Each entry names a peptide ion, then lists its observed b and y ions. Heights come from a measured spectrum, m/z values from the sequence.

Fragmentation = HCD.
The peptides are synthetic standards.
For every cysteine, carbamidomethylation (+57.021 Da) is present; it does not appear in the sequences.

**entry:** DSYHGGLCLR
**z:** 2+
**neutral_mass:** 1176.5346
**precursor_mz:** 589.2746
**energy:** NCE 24
175.119 (rel. 75) y(1)
203.066 (rel. 20) b(2)
288.203 (rel. 25) y(2)
366.130 (rel. 10) b(3)
406.713 (rel. 1000) y(7)^2
445.677 (rel. 10) b(8)^2
448.234 (rel. 68) y(3)
488.245 (rel. 362) y(8)^2
503.188 (rel. 379) b(4)
531.761 (rel. 383) y(9)^2
560.210 (rel. 93) b(5)
561.318 (rel. 35) y(4)
617.231 (rel. 31) b(6)
618.339 (rel. 156) y(5)
675.361 (rel. 967) y(6)
730.315 (rel. 32) b(7)
812.420 (rel. 258) y(7)
890.346 (rel. 32) b(8)
975.483 (rel. 13) y(8)
1003.430 (rel. 34) b(9)
$$$$

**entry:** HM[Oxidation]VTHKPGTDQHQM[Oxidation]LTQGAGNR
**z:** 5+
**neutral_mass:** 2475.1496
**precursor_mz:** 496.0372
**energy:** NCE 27
175.119 (rel. 72) y(1)
285.102 (rel. 46) b(2)
289.162 (rel. 54) y(2)
346.183 (rel. 781) y(3)
375.689 (rel. 318) b(6)^2
417.220 (rel. 223) y(4)
474.242 (rel. 1000) y(5)
505.237 (rel. 140) b(13)^3
546.267 (rel. 144) y(10)^2
554.249 (rel. 838) b(14)^3
560.764 (rel. 260) b(10)^2
591.943 (rel. 246) b(15)^3
602.300 (rel. 300) y(6)
625.626 (rel. 247) b(16)^3
687.319 (rel. 153) b(18)^3
693.323 (rel. 62) b(12)^2
750.372 (rel. 55) b(6)
757.352 (rel. 61) b(13)^2
$$$$

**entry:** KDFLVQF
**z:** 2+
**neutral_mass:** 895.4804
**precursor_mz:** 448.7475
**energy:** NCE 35
166.086 (rel. 1000) y(1)
244.129 (rel. 462) b(2)
252.644 (rel. 2) b(4)^2
294.145 (rel. 91) y(2)
302.179 (rel. 6) b(5)^2
391.198 (rel. 197) b(3)
393.213 (rel. 7) y(3)
504.282 (rel. 594) b(4)
603.350 (rel. 333) b(5)
731.409 (rel. 33) b(6)
$$$$

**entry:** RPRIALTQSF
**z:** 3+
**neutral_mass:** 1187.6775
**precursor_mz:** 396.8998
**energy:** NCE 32
166.086 (rel. 1000) y(1)
205.635 (rel. 43) b(3)^2
253.118 (rel. 246) y(2)
254.161 (rel. 20) b(2)
262.177 (rel. 23) b(4)^2
297.695 (rel. 212) b(5)^2
354.237 (rel. 210) b(6)^2
404.761 (rel. 445) b(7)^2
410.262 (rel. 13) b(3)
468.791 (rel. 592) b(8)^2
512.307 (rel. 90) b(9)^2
594.383 (rel. 28) b(5)
707.468 (rel. 24) b(6)
808.515 (rel. 23) b(7)
936.574 (rel. 27) b(8)
$$$$

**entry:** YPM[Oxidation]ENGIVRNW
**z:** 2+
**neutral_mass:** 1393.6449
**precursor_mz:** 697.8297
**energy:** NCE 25
205.097 (rel. 24) y(1)
261.123 (rel. 65) b(2)
319.140 (rel. 34) y(2)
408.159 (rel. 33) b(3)
475.241 (rel. 149) y(3)
537.201 (rel. 51) b(4)
538.763 (rel. 32) b(9)^2
567.772 (rel. 96) y(9)^2
574.310 (rel. 140) y(4)
595.785 (rel. 93) b(10)^2
616.298 (rel. 1000) y(10)^2
651.244 (rel. 35) b(5)
687.394 (rel. 35) y(5)
708.266 (rel. 12) b(6)
744.415 (rel. 127) y(6)
821.350 (rel. 25) b(7)
858.458 (rel. 146) y(7)
920.418 (rel. 28) b(8)
987.501 (rel. 139) y(8)
1076.519 (rel. 26) b(9)
1134.536 (rel. 128) y(9)
1190.562 (rel. 10) b(10)
1231.589 (rel. 21) y(10)
$$$$

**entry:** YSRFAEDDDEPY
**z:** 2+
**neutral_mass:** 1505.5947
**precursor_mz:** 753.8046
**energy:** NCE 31
182.081 (rel. 43) y(1)
251.103 (rel. 4) b(2)
279.134 (rel. 1000) y(2)
377.680 (rel. 2) b(6)^2
407.204 (rel. 28) b(3)
435.193 (rel. 3) b(7)^2
492.707 (rel. 5) b(8)^2
550.220 (rel. 16) b(9)^2
554.272 (rel. 11) b(4)
614.741 (rel. 3) b(10)^2
625.309 (rel. 28) b(5)
754.352 (rel. 84) b(6)
869.379 (rel. 67) b(7)
984.406 (rel. 71) b(8)
1099.433 (rel. 335) b(9)
1228.475 (rel. 396) b(10)
1256.507 (rel. 2) y(10)
$$$$

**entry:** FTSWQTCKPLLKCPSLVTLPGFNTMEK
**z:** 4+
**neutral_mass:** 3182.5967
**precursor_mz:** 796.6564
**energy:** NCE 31
147.113 (rel. 66) y(1)
249.123 (rel. 126) b(2)
276.155 (rel. 22) y(2)
336.155 (rel. 16) b(3)
407.196 (rel. 14) y(3)
462.218 (rel. 776) y(8)^2
508.244 (rel. 44) y(4)
518.760 (rel. 33) y(9)^2
522.235 (rel. 22) b(4)
622.286 (rel. 55) y(5)
625.305 (rel. 16) b(10)^2
649.999 (rel. 23) b(16)^3
681.847 (rel. 12) b(11)^2
716.704 (rel. 30) b(18)^3
751.341 (rel. 27) b(6)
769.355 (rel. 73) y(6)
825.910 (rel. 16) b(13)^2
826.376 (rel. 168) y(7)
917.953 (rel. 31) b(15)^2
923.429 (rel. 1000) y(8)
974.495 (rel. 80) b(16)^2
1024.029 (rel. 33) b(17)^2
1036.513 (rel. 52) y(9)
1039.467 (rel. 22) b(8)
1074.553 (rel. 70) b(18)^2
1137.561 (rel. 74) y(10)
1236.629 (rel. 19) y(11)
1249.603 (rel. 16) b(10)
1362.688 (rel. 36) b(11)
$$$$

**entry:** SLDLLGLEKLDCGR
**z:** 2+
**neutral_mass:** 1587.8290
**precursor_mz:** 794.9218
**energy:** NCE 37
175.119 (rel. 86) y(1)
201.123 (rel. 406) b(2)
232.140 (rel. 29) y(2)
316.150 (rel. 1000) b(3)
392.171 (rel. 481) y(3)
429.234 (rel. 127) b(4)
439.213 (rel. 14) y(7)^2
495.755 (rel. 15) y(8)^2
507.198 (rel. 134) y(4)
524.266 (rel. 94) y(9)^2
580.808 (rel. 75) y(10)^2
599.340 (rel. 32) b(6)
620.282 (rel. 160) y(5)
637.350 (rel. 44) y(11)^2
694.864 (rel. 18) y(12)^2
748.377 (rel. 230) y(6)
877.420 (rel. 245) y(7)
990.504 (rel. 122) y(8)
1047.525 (rel. 784) y(9)
1160.609 (rel. 282) y(10)
1273.693 (rel. 45) y(11)
1388.720 (rel. 48) y(12)
$$$$